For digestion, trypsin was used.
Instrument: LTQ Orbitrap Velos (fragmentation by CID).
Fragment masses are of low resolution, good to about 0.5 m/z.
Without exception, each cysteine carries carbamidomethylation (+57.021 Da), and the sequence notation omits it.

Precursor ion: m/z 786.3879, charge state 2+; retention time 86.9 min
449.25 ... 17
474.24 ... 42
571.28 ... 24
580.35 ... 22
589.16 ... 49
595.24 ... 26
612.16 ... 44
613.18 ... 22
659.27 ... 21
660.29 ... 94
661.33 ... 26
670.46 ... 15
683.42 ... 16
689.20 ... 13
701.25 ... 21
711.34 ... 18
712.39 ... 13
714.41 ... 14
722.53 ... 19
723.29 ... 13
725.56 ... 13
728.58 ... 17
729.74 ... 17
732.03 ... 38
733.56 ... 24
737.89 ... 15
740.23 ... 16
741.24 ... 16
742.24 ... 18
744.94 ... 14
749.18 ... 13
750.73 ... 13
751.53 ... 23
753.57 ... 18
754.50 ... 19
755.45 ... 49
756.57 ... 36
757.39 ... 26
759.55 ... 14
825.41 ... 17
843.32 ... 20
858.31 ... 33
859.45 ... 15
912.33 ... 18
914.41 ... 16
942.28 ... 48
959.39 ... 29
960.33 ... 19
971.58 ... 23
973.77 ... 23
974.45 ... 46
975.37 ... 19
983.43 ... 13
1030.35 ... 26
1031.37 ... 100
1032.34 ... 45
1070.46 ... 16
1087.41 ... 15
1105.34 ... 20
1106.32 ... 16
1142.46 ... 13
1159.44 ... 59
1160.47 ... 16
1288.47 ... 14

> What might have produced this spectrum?
- GILEQGWQADSTTR(+10), firm, 99%

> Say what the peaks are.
[(474.24, "y4"), (589.16, "y5"), (660.29, "y6"), (974.45, "y8"), (1031.37, "y9"), (1159.44, "y10"), (1288.47, "y11"), (701.25, "y12^2+"), (912.33, "b8"), (983.43, "b9"), (1142.46, "y10-NH3"), (580.35, "b6-H2O or y10^2+"), (661.33, "y6 13C"), (975.37, "y8 13C"), (1032.34, "y9 13C"), (1160.47, "y10 13C")]

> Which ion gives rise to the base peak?
Peak m/z 1031.37 -> y9: the last 9 residues (GWQADSTTR), charge 1+.